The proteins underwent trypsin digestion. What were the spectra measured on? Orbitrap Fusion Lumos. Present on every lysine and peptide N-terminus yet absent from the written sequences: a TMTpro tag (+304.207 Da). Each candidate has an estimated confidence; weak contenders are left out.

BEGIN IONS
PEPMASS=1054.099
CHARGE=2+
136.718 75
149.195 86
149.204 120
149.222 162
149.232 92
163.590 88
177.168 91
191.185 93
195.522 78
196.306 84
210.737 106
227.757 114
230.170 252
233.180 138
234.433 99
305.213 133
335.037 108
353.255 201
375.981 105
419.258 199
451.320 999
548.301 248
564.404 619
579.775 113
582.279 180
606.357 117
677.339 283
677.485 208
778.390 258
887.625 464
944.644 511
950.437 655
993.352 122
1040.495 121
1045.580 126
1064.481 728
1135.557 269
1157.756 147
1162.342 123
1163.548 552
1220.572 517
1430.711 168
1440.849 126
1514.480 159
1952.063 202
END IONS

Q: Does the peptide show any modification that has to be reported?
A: No, there is none to report.

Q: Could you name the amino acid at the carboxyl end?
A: K, that is, lysine.

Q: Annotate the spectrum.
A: 451.320 (y1 +K), 564.404 (y2 +I), 677.485 (y3 +I), 887.625 (y5 +PL), 944.644 (y6 +G), 1157.756 (y8 +NV), 419.258 (b1 +N), 548.301 (b2 +E), 677.339 (b3 +E), 778.390 (b4 +T), 950.437 (b6 +GD), 1064.481 (b7 +N), 1163.548 (b8 +V), 1220.572 (b9 +G), 1430.711 (b11 +PL), 1135.557 (a8), 1045.580 (precursor-NH3++), 305.213 (cleaved tag)

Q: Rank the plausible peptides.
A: NEETGDNVGPLIIK (0.99)